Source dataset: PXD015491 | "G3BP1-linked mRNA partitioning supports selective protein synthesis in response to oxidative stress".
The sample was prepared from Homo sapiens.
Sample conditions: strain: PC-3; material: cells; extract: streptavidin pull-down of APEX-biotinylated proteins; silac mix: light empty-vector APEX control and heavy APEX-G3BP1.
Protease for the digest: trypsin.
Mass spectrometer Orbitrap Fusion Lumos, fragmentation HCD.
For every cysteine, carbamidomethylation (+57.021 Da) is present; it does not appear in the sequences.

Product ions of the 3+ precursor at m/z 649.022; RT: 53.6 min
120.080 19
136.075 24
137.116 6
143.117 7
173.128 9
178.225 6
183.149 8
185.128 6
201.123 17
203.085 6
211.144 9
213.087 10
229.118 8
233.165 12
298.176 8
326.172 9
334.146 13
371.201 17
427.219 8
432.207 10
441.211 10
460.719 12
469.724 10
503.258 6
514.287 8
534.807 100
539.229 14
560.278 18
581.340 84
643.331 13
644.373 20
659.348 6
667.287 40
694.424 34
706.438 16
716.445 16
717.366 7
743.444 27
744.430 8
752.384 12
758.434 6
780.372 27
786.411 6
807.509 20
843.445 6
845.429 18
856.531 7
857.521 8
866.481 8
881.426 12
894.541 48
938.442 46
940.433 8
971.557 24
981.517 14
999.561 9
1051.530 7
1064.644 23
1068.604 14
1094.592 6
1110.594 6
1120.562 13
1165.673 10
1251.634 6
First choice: CR[Label:13C(6)15N(4)]PDQLTGLSLLPLSEK[Label:13C(6)15N(2)] (confidence 0.99)
Modified residues: a heavy SILAC label on R2 and a heavy SILAC label on K17
Chemical formula: C71[13C]12H143N17[15N]6O27S
Monoisotopic mass: 1944.0469 Da
Bonds covered: 10 of 16
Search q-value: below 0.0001
Protein match: Plectin (PLEC, Q15149)
Protein positions: 3336-3352
Protein's organism: Homo sapiens
Order not shown by the fragments: C1-D4, P13-L14, S15-K17
Peaks accounted for:
137.116,y1-H2O
173.128,internal-LS-CO
183.149,internal-LP-CO
201.123,internal-LS
211.144,internal-LP
213.087,internal-PD
298.176,internal-PLS
334.146,b5^2
371.201,y3
427.219,internal-PLSE
432.207,b7-H2O^2
441.211,b7^2
460.719,b8-H2O^2
469.724,b8^2
539.229,b4
581.340,y5
667.287,b5
694.424,y6
780.372,b6
807.509,y7
881.426,b7
894.541,y8
938.442,b8
1051.530,b9
1064.644,y10
1251.634,b11